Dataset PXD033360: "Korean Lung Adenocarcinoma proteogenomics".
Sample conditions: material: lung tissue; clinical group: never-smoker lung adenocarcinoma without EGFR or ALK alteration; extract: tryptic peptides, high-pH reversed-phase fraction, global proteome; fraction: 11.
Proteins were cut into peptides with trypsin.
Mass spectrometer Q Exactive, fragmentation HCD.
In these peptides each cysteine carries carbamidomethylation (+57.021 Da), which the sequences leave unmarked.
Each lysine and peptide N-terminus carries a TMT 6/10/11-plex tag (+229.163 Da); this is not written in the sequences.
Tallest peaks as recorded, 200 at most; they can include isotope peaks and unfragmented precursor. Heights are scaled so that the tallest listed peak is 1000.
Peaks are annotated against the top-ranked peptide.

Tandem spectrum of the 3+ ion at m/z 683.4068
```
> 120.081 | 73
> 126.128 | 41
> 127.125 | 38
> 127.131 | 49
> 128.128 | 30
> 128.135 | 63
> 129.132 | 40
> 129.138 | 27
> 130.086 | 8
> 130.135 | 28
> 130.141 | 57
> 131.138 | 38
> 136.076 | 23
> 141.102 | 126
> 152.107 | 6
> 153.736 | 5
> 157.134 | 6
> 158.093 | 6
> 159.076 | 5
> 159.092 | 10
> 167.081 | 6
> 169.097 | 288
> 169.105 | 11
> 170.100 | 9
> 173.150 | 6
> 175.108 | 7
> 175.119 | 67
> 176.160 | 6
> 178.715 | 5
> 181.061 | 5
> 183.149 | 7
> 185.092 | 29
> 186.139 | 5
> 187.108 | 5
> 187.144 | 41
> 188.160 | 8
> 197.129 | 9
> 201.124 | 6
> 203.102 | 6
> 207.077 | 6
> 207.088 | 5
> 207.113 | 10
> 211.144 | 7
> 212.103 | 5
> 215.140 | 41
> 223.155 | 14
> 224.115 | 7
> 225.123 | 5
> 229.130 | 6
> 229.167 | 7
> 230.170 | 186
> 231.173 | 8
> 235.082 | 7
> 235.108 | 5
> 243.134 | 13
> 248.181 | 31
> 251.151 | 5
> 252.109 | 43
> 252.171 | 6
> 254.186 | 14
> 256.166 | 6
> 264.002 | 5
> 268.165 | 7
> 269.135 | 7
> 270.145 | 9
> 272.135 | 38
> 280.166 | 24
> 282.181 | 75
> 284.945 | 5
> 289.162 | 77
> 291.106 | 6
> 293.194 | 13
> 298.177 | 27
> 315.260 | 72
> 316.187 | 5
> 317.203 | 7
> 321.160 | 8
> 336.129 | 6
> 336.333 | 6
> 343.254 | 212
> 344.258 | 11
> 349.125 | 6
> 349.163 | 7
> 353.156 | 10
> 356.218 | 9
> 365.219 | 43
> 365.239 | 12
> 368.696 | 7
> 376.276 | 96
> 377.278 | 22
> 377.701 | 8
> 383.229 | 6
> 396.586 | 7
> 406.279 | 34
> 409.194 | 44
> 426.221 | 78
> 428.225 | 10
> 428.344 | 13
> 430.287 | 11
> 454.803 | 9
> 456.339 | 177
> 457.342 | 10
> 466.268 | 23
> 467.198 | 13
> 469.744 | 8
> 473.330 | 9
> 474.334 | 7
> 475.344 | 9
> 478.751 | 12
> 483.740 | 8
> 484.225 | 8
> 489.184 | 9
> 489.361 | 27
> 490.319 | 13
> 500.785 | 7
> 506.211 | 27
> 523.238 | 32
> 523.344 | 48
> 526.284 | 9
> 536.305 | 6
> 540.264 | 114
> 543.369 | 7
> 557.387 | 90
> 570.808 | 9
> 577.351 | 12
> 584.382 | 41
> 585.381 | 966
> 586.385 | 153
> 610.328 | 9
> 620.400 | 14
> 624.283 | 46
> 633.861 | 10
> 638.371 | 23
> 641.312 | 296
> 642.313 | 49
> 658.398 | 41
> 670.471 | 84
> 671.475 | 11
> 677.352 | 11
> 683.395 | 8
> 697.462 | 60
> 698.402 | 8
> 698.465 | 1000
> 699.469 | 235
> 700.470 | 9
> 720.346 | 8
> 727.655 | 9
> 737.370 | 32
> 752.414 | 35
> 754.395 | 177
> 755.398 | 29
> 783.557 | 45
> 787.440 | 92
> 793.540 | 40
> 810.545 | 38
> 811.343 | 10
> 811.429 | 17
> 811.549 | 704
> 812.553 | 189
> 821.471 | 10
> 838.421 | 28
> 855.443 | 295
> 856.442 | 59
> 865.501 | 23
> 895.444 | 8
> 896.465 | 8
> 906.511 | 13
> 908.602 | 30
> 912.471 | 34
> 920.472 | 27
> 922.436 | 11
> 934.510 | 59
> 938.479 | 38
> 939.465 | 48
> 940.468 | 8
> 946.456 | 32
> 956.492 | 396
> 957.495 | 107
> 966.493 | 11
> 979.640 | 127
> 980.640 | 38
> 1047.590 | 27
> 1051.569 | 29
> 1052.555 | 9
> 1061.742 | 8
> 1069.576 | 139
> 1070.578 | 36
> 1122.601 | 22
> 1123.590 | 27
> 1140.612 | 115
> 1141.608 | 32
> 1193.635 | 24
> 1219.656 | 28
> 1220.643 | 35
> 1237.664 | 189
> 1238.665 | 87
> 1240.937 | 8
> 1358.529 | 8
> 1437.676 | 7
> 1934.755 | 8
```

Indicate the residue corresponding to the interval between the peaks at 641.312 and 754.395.
Observed 113.083, residue mass 113.084, matched to leucine or isoleucine (L/I).

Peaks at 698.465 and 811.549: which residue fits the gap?
That is a gap of 113.084, so it matches leucine or isoleucine (L/I) (residue mass 113.084).

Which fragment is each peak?
mz,ion
175.119,y1
289.162,y2
426.221,y3
540.264,y4
641.312,y5
321.160,y5²⁺
754.395,y6
377.701,y6²⁺
855.443,y7
428.225,y7²⁺
956.492,y8
478.751,y8²⁺
1069.576,y9
1140.612,y10
570.808,y10²⁺
1237.664,y11
343.254,b1
456.339,b2
585.381,b3
698.465,b4
811.549,b5
908.602,b6
979.640,b7
158.093,y1-NH3
272.135,y2-NH3
409.194,y3-NH3
523.238,y4-NH3
624.283,y5-NH3
737.370,y6-NH3
368.696,y6-H2O²⁺
838.421,y7-NH3
938.479,y8-H2O
939.465,y8-NH3
469.744,y8-H2O²⁺
1051.569,y9-H2O
1052.555,y9-NH3
526.284,y9-H2O²⁺
1122.601,y10-H2O
1123.590,y10-NH3
1219.656,y11-H2O
1220.643,y11-NH3
610.328,y11-H2O²⁺
793.540,b5-H2O
315.260,a1
428.344,a2
557.387,a3
670.471,a4
783.557,a5
141.102,internal PA-CO
169.097,internal PA
175.108,internal TT-CO
183.149,internal LP-CO
185.092,internal TT-H2O
187.144,internal LT-CO
197.129,internal LT-H2O
203.102,internal TT
211.144,internal LP
215.140,internal LT
224.115,internal NH-CO
225.123,internal LE-H2O
243.134,internal LE
252.109,internal NH
282.181,internal LPA
298.177,internal LTT-H2O
316.187,internal LTT
353.156,internal TNH
356.218,internal LEL
383.229,internal PALT
467.198,internal TNHN
230.170,tag ion
126.128,tag reporter
127.125,tag reporter
127.131,tag reporter
128.128,tag reporter
128.135,tag reporter
129.132,tag reporter
129.138,tag reporter
130.135,tag reporter
130.141,tag reporter
131.138,tag reporter
170.100,internal PA iso1
231.173,tag ion iso1
344.258,b1 iso1
457.342,b2 iso1
586.385,b3 iso1
642.313,y5 iso1
671.475,a4 iso1
699.469,b4 iso1
700.470,b4 iso2
755.398,y6 iso1
812.553,b5 iso1
856.442,y7 iso1
940.468,y8-NH3 iso1
957.495,y8 iso1
980.640,b7 iso1
1070.578,y9 iso1
1141.608,y10 iso1
1238.665,y11 iso1

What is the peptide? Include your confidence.
1. ILELLPALTTLTNHNR | secure